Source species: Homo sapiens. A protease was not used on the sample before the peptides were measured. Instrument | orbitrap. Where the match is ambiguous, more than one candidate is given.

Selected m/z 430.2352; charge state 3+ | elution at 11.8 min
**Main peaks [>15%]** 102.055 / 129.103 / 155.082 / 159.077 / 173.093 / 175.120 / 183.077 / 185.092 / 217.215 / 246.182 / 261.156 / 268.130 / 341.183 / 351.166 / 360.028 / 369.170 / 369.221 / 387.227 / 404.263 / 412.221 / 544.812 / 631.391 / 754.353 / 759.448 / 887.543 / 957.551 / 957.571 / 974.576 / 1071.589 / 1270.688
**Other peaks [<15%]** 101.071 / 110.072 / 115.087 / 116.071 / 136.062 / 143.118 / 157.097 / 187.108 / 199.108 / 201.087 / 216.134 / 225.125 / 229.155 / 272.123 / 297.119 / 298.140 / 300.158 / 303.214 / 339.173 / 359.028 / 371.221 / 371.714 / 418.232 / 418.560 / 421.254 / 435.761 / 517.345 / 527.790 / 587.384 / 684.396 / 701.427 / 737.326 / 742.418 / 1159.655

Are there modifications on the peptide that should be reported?
No, nothing to report.

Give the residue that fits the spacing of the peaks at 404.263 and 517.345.
The spacing comes out at 113.082. That corresponds to leucine or isoleucine (L/I), residue mass 113.084.

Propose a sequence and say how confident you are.
EANSKQNITKR
ID confidence: probable
Alternative assignments: none in contention

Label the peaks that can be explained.
101.071 = Q immonium | 102.055 = a1 | 173.093 = a2 | 175.120 = y1 | 183.077 = b2-H2O | 201.087 = b2 | 297.119 = b3-H2O | 303.214 = y2 | 371.221 = y6-H2O²⁺ | 371.714 = y6-NH3²⁺ | 404.263 = y3 | 435.761 = y7-NH3²⁺ | 517.345 = y4 | 544.812 = y9²⁺ | 631.391 = y5 | 742.418 = y6-NH3 | 754.353 = b7-H2O | 759.448 = y6 | 887.543 = y7 | 957.551 = y8-NH3 | 974.576 = y8 | 1071.589 = y9-NH3 | 1159.655 = y10

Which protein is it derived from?
Transmembrane and coiled-coil domain-containing protein 3 (TMCO3, Q6UWJ1), residues 224 to 234.

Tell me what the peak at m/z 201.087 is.
That peak, m/z 201.087, is b2: the first 2 residues (EA), charge 1+.